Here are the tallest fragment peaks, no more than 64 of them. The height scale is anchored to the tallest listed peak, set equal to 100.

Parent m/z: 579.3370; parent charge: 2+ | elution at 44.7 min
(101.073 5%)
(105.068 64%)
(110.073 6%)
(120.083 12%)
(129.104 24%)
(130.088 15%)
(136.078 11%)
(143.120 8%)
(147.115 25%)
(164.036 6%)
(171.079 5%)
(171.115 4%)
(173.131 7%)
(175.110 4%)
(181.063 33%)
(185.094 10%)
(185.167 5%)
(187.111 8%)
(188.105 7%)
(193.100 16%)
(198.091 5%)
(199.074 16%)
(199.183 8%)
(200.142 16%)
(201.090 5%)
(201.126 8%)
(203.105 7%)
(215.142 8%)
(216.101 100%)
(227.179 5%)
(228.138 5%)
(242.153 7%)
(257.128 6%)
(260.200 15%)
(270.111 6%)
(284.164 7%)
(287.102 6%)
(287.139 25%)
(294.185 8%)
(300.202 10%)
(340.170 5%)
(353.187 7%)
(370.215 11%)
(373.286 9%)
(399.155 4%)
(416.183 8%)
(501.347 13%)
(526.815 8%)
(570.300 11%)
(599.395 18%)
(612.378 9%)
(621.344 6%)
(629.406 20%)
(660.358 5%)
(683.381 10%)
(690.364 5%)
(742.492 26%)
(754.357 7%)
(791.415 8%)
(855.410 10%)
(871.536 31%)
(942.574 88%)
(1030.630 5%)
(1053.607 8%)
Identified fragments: 101.07 is immonium Q, 129.10 is y_1-H2O, 130.09 is y_1-NH3, 147.12 is y_1, 188.11 is a_2, 198.09 is b_2-H2O, 199.07 is b_2-NH3, 199.18 is internal IL-CO, 201.09 is internal AE, 216.10 is b_2, 227.18 is internal IL, 242.15 is internal IQ, 257.13 is internal QQ, 260.20 is y_2, 270.11 is b_3-NH3, 287.14 is b_3, 370.22 is internal IQQ, 373.29 is y_3, 399.16 is b_4-NH3, 416.18 is b_4, 501.35 is y_4, 526.82 is y_9-H2O²⁺, 612.38 is y_5-NH3, 629.41 is y_5, 742.49 is y_6, 871.54 is y_7, 942.57 is y_8, 1053.61 is y_9-NH3
Hits:
  SQAEIQQILK (99%)
Molecular formula: C50H88N14O17
Monoisotopic mass: 1156.6452 Da
Matched intensity: 58%
Bond coverage: 8 of 9
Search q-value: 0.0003
Protein match: tRNA pseudouridine synthase A (truA, A0AAW9JSE9)
Protein positions: 251-260
Stretches of unproven order: S1-Q2

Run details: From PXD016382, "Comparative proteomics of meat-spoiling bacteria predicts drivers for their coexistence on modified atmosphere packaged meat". Experimental condition: material: bacterial cells; medium: meat simulation medium; time: exponential growth phase. Proteins were cut into peptides with trypsin. Measured on Q Exactive HF-X (HCD).